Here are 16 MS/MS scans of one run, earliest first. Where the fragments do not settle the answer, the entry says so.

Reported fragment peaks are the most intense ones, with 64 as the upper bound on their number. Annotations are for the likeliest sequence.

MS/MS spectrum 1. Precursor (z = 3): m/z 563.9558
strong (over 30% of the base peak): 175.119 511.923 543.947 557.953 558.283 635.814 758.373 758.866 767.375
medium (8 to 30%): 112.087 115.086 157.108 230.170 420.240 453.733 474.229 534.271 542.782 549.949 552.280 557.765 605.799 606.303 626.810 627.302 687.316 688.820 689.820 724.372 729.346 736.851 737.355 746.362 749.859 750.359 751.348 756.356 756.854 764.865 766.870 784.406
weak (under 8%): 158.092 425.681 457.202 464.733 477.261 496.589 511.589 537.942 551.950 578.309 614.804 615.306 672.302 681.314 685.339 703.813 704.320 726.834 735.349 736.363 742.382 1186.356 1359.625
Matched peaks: {"175.12": "y_1 +R", "474.23": "y_4 +P(ox)GE", "784.41": "y_7 +PGR", "542.78": "y_10(2+) +SGR", "635.81": "y_12(2+) +GE", "420.24": "b_1 +(tmtpro)-D", "477.26": "b_2 +G", "606.30": "b_3 +E", "750.36": "b_5 +SG", "453.73": "b_6(2+) +R", "758.37": "b_12(2+)", "157.11": "y_1-H2O", "158.09": "y_1-NH3", "457.20": "y_4-NH3", "767.38": "y_7-NH3", "534.27": "y_10-NH3(2+)", "626.81": "y_12-H2O(2+)", "627.30": "y_12-NH3(2+)", "685.34": "b_11-NH3(2+)", "749.86": "b_12-NH3(2+)", "578.31": "a_3", "557.95": "parent-H2O(3+)", "558.28": "parent-NH3(3+)", "112.09": "R-NH3 immonium"}
Ranked matches: {"(tmtpro)-DGESGRPGRP(ox)GER": 0.70}

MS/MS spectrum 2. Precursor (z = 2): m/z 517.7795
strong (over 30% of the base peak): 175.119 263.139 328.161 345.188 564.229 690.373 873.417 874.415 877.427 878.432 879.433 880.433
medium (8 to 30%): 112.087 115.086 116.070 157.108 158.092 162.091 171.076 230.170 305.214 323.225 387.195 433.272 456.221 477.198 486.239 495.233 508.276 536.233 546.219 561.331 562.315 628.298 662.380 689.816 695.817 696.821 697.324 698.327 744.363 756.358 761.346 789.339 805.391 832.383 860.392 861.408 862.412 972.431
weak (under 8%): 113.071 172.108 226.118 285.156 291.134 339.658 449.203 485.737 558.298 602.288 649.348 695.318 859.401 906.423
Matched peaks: {"175.12": "y_1 +R", "345.19": "y_3 +P(ox)G", "602.29": "y_6 +AGE", "433.27": "b_2 +(tmtpro)-GA", "561.33": "b_4 +AG", "690.37": "b_5 +E", "157.11": "y_1-H2O", "158.09": "y_1-NH3", "328.16": "y_3-NH3", "456.22": "y_4-H2O", "662.38": "a_5", "112.09": "R-NH3 immonium", "305.21": "whole tag"}
Ranked matches: {"(tmtpro)-GAAGEP(ox)GR": 0.50}

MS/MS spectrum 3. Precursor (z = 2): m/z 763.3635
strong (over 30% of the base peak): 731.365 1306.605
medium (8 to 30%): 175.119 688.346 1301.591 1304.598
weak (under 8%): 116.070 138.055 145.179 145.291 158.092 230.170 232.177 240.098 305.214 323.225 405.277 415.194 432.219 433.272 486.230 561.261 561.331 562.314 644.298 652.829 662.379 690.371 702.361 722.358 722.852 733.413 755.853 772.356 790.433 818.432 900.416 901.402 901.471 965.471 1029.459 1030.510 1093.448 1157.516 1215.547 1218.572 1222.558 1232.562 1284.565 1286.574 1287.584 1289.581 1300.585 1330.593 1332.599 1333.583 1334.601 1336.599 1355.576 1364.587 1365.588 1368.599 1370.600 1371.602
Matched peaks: {"175.12": "y_1 +R", "432.22": "y_3 +QE", "561.26": "y_4 +E", "1093.45": "y_8", "433.27": "b_1 +(tmtpro)-Q", "561.33": "b_2 +Q", "690.37": "b_3 +Q(deam)", "818.43": "b_4 +Q", "965.47": "b_5 +M(ox)", "1222.56": "b_7 +EQ", "158.09": "y_1-NH3", "415.19": "y_3-NH3", "644.30": "y_5-CH4SO", "772.36": "y_6-CH4SO", "901.40": "y_7-CH4SO", "1029.46": "y_8-CH4SO", "901.47": "b_5-CH4SO", "1030.51": "b_6-CH4SO", "405.28": "a_1", "662.38": "a_3", "790.43": "a_4", "731.37": "parent-CH4SO(2+)", "305.21": "whole tag"}
Ranked matches: {"(tmtpro)-QQQ(deam)QM(ox)EQER": 0.55, "(tmtpro)-QQ(deam)QQM(ox)EQER": 0.45}

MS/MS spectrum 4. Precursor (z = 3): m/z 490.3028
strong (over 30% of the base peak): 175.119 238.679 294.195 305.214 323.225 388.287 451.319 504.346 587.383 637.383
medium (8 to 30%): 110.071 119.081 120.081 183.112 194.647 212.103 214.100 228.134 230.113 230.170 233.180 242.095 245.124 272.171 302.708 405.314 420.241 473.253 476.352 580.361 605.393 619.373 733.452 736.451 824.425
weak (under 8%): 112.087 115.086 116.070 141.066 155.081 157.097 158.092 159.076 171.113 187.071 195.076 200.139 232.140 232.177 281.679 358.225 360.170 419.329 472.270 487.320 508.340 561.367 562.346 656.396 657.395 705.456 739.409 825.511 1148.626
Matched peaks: {"451.32": "y_1 +K(tmtpro)", "580.36": "y_2 +E", "637.38": "y_3 +G", "736.45": "y_4 +V", "504.35": "b_2 +K(tmtpro)A", "605.39": "b_3 +T", "733.45": "b_4 +Q", "562.35": "y_2-H2O", "281.68": "y_2-H2O(2+)", "619.37": "y_3-H2O", "487.32": "b_2-NH3", "587.38": "b_3-H2O", "294.20": "b_3-H2O(2+)", "358.23": "b_4-H2O(2+)", "405.31": "a_1", "476.35": "a_2", "705.46": "a_4", "157.10": "int. VG", "159.08": "int. GE-CO", "187.07": "int. GE", "200.14": "int. QV-CO", "212.10": "int. TQ-H2O", "228.13": "int. QV", "230.11": "int. TQ", "305.21": "whole tag"}
Ranked matches: {"K(tmtpro)ATQVGEK(tmtpro)": 0.85, "(tmtpro)-KATQVGEK(tmtpro)": 0.10}

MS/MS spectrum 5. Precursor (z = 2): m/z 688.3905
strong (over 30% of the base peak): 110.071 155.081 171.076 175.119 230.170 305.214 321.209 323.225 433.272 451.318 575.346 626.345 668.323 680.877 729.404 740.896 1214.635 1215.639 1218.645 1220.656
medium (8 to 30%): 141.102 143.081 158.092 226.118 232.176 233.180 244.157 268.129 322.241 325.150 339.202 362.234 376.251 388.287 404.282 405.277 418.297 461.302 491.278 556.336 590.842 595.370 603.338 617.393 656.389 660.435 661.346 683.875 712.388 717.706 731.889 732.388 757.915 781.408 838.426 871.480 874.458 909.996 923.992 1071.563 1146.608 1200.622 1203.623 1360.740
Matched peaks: {"451.32": "y_1 +K(tmtpro)", "595.37": "y_3 +GS", "871.48": "y_5 +M(diox)I", "376.25": "b_1 +(tmtpro)-A", "668.32": "b_3 +EM(diox)", "781.41": "b_4 +I", "838.43": "b_5 +G", "305.21": "whole tag"}
Ranked matches: {"(tmtpro)-AEM(diox)IGSK(tmtpro)": 0.40}

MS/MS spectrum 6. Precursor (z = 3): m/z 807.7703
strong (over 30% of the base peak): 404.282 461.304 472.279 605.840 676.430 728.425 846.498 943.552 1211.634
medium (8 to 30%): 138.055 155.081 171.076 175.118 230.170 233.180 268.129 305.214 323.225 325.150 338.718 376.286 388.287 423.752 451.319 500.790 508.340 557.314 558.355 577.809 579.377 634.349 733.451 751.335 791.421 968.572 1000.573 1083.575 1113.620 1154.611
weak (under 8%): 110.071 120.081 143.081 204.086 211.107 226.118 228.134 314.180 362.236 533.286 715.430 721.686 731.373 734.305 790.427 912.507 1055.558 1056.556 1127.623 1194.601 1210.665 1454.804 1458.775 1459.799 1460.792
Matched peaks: {"451.32": "y_1 +K(tmtpro)", "508.34": "y_2 +G", "579.38": "y_3 +A", "676.43": "y_4 +P", "338.72": "y_4(2+)", "733.45": "y_5 +G", "846.50": "y_6 +P(ox)", "423.75": "y_6(2+)", "943.55": "y_7 +P", "472.28": "y_7(2+)", "1000.57": "y_8 +G", "500.79": "y_8(2+)", "1113.62": "y_9 +P(ox)", "557.31": "y_9(2+)", "1210.67": "y_10 +P", "605.84": "y_10(2+)", "634.35": "y_11(2+) +G", "404.28": "b_1 +(tmtpro)-V", "461.30": "b_2 +G", "558.36": "b_3 +P", "728.43": "b_5 +P(ox)G", "912.51": "b_7 +PS", "1083.58": "b_9 +GN", "1154.61": "b_10 +A", "1211.63": "b_11 +G", "1194.60": "b_11-NH3", "376.29": "a_1", "143.08": "int. P(ox)G-CO", "155.08": "int. GP", "171.08": "int. P(ox)G", "211.11": "int. PP(ox)", "226.12": "int. AGP", "268.13": "int. GPP(ox)", "325.15": "int. GPP(ox)G", "305.21": "whole tag"}
Ranked matches: {"(tmtpro)-VGPP(ox)GPSGNAGPP(ox)GPP(ox)GPAGK(tmtpro)": 0.75}

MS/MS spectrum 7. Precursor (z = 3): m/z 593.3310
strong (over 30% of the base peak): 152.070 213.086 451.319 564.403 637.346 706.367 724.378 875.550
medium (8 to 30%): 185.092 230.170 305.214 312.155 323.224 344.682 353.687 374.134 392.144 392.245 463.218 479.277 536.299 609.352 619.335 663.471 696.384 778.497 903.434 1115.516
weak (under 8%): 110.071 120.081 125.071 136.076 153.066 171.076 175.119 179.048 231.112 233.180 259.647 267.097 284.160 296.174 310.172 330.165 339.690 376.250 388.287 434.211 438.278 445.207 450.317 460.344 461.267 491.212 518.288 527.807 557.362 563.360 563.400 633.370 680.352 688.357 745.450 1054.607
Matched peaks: nothing assigned
Ranked matches: no peptide assigned

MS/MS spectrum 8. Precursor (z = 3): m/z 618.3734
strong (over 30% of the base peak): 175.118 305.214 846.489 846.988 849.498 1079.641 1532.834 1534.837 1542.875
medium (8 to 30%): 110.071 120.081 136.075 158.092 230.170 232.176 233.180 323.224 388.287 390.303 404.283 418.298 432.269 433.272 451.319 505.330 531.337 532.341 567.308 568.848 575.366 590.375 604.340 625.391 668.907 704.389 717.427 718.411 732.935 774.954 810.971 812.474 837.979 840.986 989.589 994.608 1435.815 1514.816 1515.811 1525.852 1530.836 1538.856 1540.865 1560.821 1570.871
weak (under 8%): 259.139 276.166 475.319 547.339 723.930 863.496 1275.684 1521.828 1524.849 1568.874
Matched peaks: {"175.12": "y_1 +R", "276.17": "y_2 +T", "604.34": "y_5 +SQL", "717.43": "y_6 +I", "575.37": "y_7(2+) +K(tmtpro)", "1435.82": "y_10 +GND", "718.41": "y_10(2+)", "418.30": "b_1 +(tmtpro)-L", "475.32": "b_2 +G", "704.39": "b_4 +ND", "568.85": "b_5(2+) +K(tmtpro)", "625.39": "b_6(2+) +I", "668.91": "b_7(2+) +S", "732.94": "b_8(2+) +Q", "158.09": "y_1-NH3", "259.14": "y_2-NH3", "723.93": "b_8-H2O(2+)", "390.30": "a_1", "305.21": "whole tag"}
Ranked matches: {"(tmtpro)-LGNDK(tmtpro)ISQLTR": 0.99}

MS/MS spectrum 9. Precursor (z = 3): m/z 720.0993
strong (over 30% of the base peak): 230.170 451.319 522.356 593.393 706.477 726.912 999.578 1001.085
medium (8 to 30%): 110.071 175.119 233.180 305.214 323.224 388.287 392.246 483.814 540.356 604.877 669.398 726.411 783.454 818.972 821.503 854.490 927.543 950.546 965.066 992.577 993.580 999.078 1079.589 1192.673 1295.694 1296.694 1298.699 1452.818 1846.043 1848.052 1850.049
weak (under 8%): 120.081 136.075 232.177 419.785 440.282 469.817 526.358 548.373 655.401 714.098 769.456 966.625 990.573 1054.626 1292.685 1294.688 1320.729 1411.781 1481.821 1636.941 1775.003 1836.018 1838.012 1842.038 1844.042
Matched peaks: nothing assigned
Ranked matches: not identified

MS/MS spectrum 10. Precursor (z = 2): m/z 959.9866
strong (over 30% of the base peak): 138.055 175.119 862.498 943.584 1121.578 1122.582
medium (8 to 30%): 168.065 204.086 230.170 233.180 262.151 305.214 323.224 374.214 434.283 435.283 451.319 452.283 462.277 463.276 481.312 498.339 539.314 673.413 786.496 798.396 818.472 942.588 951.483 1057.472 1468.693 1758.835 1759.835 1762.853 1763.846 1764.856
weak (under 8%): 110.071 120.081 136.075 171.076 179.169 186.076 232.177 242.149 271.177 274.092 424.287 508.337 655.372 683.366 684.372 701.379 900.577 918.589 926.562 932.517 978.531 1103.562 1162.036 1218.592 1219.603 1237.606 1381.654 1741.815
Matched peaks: {"175.12": "y_1 +R", "262.15": "y_2 +S", "862.50": "y_8", "1121.58": "y_11 +SGN(deam)", "452.28": "b_1 +(tmtpro)-F", "539.31": "b_2 +S", "683.37": "b_4 +GS", "798.40": "b_5 +N(deam)", "1057.47": "b_8 +SGN(deam)", "1103.56": "y_11-H2O", "1218.59": "y_12-H2O", "424.29": "a_1", "655.37": "a_4", "120.08": "F immonium", "305.21": "whole tag", "1219.60": "y_12-H2O+i"}
Ranked matches: {"(tmtpro)-FSGSN(deam)SGN(deam)TATLTISR": 0.80}

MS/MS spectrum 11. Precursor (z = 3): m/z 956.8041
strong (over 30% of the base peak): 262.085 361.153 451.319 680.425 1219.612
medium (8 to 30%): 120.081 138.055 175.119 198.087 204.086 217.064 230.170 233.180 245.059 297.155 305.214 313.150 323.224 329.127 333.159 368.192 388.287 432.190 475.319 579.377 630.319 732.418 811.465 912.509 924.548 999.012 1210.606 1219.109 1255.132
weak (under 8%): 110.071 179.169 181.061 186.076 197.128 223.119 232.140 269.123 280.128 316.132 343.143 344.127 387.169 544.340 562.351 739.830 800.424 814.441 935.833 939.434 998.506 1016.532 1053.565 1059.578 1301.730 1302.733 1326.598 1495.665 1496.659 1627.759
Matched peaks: {"451.32": "y_1 +K(tmtpro)", "579.38": "y_2 +Q", "680.43": "y_3 +T", "811.47": "y_4 +M", "924.55": "y_5 +L", "998.51": "y_14(2+)", "1219.11": "y_18(2+)", "262.09": "b_2 +M(ox)N", "361.15": "b_3 +V", "432.19": "b_4 +A", "562.35": "y_2-NH3", "1210.61": "y_18-NH3(2+)", "198.09": "b_2-CH4SO", "245.06": "b_2-NH3", "297.16": "b_3-CH4SO", "343.14": "b_3-H2O", "344.13": "b_3-NH3", "368.19": "b_4-CH4SO", "333.16": "a_3", "329.13": "int. PAC(cam)", "305.21": "whole tag", "999.01": "y_14(2+)+i"}
Ranked matches: {"M(ox)NVAPAC(cam)LPERDWAESTLMTQK(tmtpro)": 0.90}

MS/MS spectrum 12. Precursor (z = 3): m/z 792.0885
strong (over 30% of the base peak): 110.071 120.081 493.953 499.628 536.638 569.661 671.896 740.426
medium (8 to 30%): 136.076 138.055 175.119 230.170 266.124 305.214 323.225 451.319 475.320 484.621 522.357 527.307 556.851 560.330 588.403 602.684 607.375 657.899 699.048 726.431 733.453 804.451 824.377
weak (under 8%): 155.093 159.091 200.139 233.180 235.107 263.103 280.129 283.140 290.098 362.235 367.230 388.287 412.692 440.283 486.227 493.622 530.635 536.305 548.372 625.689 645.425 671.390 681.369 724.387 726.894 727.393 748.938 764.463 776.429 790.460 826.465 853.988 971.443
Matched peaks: {"451.32": "y_1 +K(tmtpro)", "522.36": "y_2 +A", "733.45": "y_4 +PN", "367.23": "y_4(2+)", "824.38": "b_4", "971.44": "b_5 +F", "120.08": "F immonium", "305.21": "whole tag"}
Ranked matches: {"(tmtpro)-N(deam)M(ox)EQFQVSVSVAPNAK(tmtpro)": 0.50, "(tmtpro)-NM(ox)EQ(deam)FQVSVSVAPNAK(tmtpro)": 0.10}

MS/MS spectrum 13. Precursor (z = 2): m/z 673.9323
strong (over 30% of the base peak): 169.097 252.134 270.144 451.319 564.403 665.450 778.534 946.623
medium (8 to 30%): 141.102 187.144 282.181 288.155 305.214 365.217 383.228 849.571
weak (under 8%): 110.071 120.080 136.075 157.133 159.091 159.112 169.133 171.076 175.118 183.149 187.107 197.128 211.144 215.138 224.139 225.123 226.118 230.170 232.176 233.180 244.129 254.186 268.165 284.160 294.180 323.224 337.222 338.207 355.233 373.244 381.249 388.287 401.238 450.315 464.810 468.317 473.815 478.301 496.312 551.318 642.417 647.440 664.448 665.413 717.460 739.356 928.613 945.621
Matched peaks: {"451.32": "y_1 +K(tmtpro)", "564.40": "y_2 +L", "665.45": "y_3 +T", "778.53": "y_4 +I", "849.57": "y_5 +A", "946.62": "y_6 +P", "473.82": "y_6(2+)", "187.11": "b_2 +VS", "288.16": "b_3 +T", "401.24": "b_4 +L", "647.44": "y_3-H2O", "928.61": "y_6-H2O", "464.81": "y_6-H2O(2+)", "169.10": "b_2-H2O", "270.14": "b_3-H2O", "383.23": "b_4-H2O", "551.32": "b_6-H2O", "159.11": "a_2", "373.24": "a_4", "665.41": "parent-NH3(2+)", "183.15": "int. LP-CO", "187.14": "int. TL-CO", "197.13": "int. TL-H2O", "211.14": "int. LP", "215.14": "int. TL", "282.18": "int. LPA", "496.31": "int. PAITL", "305.21": "whole tag"}
Ranked matches: {"VSTLPAITLK(tmtpro)": 0.99}

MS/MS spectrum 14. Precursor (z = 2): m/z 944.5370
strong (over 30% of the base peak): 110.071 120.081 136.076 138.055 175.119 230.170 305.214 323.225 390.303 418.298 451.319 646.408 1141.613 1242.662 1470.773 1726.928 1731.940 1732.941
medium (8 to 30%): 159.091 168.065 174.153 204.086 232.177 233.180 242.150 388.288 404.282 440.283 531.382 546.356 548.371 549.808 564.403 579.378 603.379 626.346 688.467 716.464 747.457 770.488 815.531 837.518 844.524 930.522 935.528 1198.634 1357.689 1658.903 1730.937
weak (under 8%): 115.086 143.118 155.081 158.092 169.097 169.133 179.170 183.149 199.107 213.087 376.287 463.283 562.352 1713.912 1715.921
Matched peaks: {"175.12": "y_1 +R", "770.49": "y_7", "930.52": "y_8 +C(cam)", "1141.61": "y_10 +PN", "1242.66": "y_11 +T", "1357.69": "y_12 +N(deam)", "1470.77": "y_13 +L", "418.30": "b_1 +(tmtpro)-I", "531.38": "b_2 +L", "646.41": "b_3 +N(deam)", "747.46": "b_4 +T", "158.09": "y_1-NH3", "390.30": "a_1", "935.53": "parent-H2O(2+)", "305.21": "whole tag"}
Ranked matches: {"(tmtpro)-ILN(deam)TPNC(cam)ALQIVAR": 0.99}

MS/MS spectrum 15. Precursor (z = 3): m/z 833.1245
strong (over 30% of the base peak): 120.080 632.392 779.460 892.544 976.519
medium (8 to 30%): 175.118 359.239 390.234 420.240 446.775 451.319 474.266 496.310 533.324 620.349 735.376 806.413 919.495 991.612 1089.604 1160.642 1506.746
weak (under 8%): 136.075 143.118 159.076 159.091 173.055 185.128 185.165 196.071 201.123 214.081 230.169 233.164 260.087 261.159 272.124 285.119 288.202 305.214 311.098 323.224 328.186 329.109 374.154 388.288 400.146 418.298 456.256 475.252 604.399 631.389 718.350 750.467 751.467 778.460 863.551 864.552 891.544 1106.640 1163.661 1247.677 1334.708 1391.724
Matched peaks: {"175.12": "y_1 +R", "288.20": "y_2 +I", "359.24": "y_3 +A", "474.27": "y_4 +N(deam)", "735.38": "y_6 +NF", "806.41": "y_7 +A", "919.50": "y_8 +L", "976.52": "y_9 +G", "1089.60": "y_10 +L", "1160.64": "y_11 +A", "1247.68": "y_12 +S", "1334.71": "y_13 +S", "1391.72": "y_14 +G", "1506.75": "y_15 +D", "420.24": "b_1 +(tmtpro)-D", "533.32": "b_2 +I", "632.39": "b_3 +V", "779.46": "b_4 +F", "892.54": "b_5 +L", "991.61": "b_6 +V", "1106.64": "b_7 +D", "1163.66": "b_8 +G", "456.26": "y_4-H2O", "718.35": "y_6-NH3", "604.40": "a_3", "751.47": "a_4", "864.55": "a_5", "159.08": "int. SA", "173.06": "int. DG", "185.13": "int. AL", "233.16": "int. FL-CO", "260.09": "int. DGS", "261.16": "int. FL", "272.12": "int. VDG", "328.19": "int. LVD", "475.25": "int. FLVD", "120.08": "F immonium", "305.21": "whole tag"}
Ranked matches: {"(tmtpro)-DIVFLVDGSSALGLANFN(deam)AIR": 0.55, "(tmtpro)-DIVFLVDGSSALGLAN(deam)FNAIR": 0.40}

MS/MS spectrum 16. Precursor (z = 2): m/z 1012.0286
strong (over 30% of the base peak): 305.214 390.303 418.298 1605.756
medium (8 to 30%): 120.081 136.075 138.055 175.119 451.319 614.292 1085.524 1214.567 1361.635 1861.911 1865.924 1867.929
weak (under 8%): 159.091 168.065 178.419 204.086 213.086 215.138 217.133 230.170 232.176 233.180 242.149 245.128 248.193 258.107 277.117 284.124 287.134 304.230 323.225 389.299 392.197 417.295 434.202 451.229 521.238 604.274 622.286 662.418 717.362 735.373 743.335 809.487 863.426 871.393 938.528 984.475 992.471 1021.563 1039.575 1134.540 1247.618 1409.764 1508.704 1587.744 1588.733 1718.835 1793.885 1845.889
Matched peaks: {"175.12": "y_1 +R", "451.23": "y_3 +FE", "614.29": "y_4 +Y", "743.34": "y_5 +E", "871.39": "y_6 +Q", "984.48": "y_7 +L", "1085.52": "y_8 +T", "1214.57": "y_9 +E", "1361.64": "y_10 +F", "1508.70": "y_11 +F", "1605.76": "y_12 +P", "418.30": "b_1 +(tmtpro)-L", "662.42": "b_3 +PF", "809.49": "b_4 +F", "938.53": "b_5 +E", "1039.58": "b_6 +T", "1409.76": "b_9 +LQE", "287.13": "y_2-NH3", "434.20": "y_3-NH3", "1587.74": "y_12-H2O", "1588.73": "y_12-NH3", "1021.56": "b_6-H2O", "390.30": "a_1", "215.14": "int. TL", "217.13": "int. PF-CO", "242.15": "int. LQ", "245.13": "int. PF", "258.11": "int. QE", "277.12": "int. FE", "392.20": "int. PFF", "521.24": "int. PFFE", "622.29": "int. PFFET", "735.37": "int. PFFETL", "120.08": "F immonium", "136.08": "Y immonium", "305.21": "whole tag"}
Ranked matches: {"(tmtpro)-LPFFETLQEYFER": 0.99}

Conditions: The sample was taken from Homo sapiens. Protease: trypsin. Peptides were fragmented with HCD and the spectra were recorded on Orbitrap Exploris 480.